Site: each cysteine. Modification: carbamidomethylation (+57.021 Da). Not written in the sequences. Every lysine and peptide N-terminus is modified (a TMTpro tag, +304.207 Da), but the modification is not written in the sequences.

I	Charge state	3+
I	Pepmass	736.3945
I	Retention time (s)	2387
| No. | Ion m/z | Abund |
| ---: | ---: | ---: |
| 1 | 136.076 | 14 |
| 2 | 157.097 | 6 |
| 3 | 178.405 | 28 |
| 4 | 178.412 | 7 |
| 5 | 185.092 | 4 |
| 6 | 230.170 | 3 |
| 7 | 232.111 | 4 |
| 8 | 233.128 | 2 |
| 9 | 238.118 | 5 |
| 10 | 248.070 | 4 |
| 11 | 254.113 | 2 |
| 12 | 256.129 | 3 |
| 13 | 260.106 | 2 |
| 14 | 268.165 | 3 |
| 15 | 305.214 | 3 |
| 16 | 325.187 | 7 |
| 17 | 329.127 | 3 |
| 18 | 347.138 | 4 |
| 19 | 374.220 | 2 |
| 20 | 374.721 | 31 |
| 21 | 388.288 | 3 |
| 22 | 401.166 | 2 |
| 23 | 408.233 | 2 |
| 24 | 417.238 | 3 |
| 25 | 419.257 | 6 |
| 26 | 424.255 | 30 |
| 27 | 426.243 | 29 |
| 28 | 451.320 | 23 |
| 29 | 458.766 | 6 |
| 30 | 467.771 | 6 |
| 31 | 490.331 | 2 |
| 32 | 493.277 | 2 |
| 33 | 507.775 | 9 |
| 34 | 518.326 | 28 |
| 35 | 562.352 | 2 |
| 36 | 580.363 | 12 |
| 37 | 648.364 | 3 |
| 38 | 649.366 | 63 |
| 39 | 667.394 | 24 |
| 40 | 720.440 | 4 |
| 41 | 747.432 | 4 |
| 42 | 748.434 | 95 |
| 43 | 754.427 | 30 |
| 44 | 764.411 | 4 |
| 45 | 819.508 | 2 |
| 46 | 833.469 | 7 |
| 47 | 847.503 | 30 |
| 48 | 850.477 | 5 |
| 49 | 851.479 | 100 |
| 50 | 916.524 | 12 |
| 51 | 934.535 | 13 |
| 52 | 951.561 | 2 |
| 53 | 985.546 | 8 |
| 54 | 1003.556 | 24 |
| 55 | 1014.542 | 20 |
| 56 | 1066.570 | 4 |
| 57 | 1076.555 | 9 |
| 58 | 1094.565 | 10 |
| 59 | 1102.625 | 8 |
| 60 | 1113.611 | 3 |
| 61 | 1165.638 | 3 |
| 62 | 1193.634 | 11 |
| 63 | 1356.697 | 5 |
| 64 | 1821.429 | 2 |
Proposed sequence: NVMVVSCVYPSSEK - very high, 99%
PTMs: only the fixed ones
Molecular formula: C84[13C]14H161N19[15N]4O29S2
Monoisotopic mass: 2206.1623 Da
Precursor error: -0.3 ppm
Cleavages seen: 13 of 13
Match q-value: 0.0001
Species: Homo sapiens
Precursor neutral mass: 2206.162 Da
Residues whose order the peaks leave open: none
Annotated peaks: [(451.320, "y1"), (580.363, "y2"), (667.394, "y3"), (754.427, "y4"), (851.479, "y5"), (426.243, "y5++"), (1014.542, "y6"), (507.775, "y6++"), (1113.611, "y7"), (419.257, "b1"), (518.326, "b2"), (649.366, "b3"), (748.434, "b4"), (847.503, "b5"), (934.535, "b6"), (1094.565, "b7"), (1193.634, "b8"), (1356.697, "b9"), (562.352, "y2-H2O"), (833.469, "y5-H2O"), (417.238, "y5-H2O++"), (916.524, "b6-H2O"), (1076.555, "b7-H2O"), (490.331, "a2"), (720.440, "a4"), (819.508, "a5"), (1066.570, "a7"), (1165.638, "a8"), (157.097, "internal PS-CO"), (185.092, "internal PS"), (232.111, "internal CV-CO"), (248.070, "internal SC"), (260.106, "internal CV"), (329.127, "internal VSC-H2O"), (347.138, "internal VSC"), (401.166, "internal PSSE"), (136.076, "imm Y"), (305.214, "tag ion")]

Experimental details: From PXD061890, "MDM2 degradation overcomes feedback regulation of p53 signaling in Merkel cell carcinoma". The sample material stems from Homo sapiens. For digestion, trypsin was used. These are HCD spectra acquired on Orbitrap Fusion Lumos.